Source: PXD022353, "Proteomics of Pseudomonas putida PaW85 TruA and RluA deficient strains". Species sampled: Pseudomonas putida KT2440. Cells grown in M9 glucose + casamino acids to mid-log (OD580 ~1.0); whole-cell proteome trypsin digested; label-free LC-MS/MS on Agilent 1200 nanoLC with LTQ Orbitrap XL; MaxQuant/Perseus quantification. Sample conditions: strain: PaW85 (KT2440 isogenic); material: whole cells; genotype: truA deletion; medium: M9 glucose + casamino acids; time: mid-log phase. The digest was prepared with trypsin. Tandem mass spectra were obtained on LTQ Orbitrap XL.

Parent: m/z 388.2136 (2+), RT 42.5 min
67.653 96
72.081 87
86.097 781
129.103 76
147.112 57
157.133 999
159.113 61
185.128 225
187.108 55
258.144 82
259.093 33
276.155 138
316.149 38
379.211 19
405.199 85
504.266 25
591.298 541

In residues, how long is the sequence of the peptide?
Residues: 7.

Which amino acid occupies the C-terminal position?
K, that is, lysine.

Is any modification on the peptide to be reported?
No.

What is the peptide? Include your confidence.
1) ALSVEEK [very high]

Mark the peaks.
- 147.112: y1
- 276.155: y2
- 405.199: y3
- 504.266: y4
- 591.298: y5
- 185.128: b2
- 129.103: y1-H2O
- 258.144: y2-H2O
- 157.133: a2
- 379.211: prec-H2O++
- 159.113: internal SV-CO
- 187.108: internal SV
- 259.093: internal EE
- 316.149: internal SVE
- 72.081: imm V
- 86.097: imm L/I

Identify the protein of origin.
Small ribosomal subunit protein uS15 (rpsO, Q88DV9), residues 2 to 8.

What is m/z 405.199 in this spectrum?
What appears at m/z 405.199 is y3, namely the last 3 residues (EEK), charge 1+.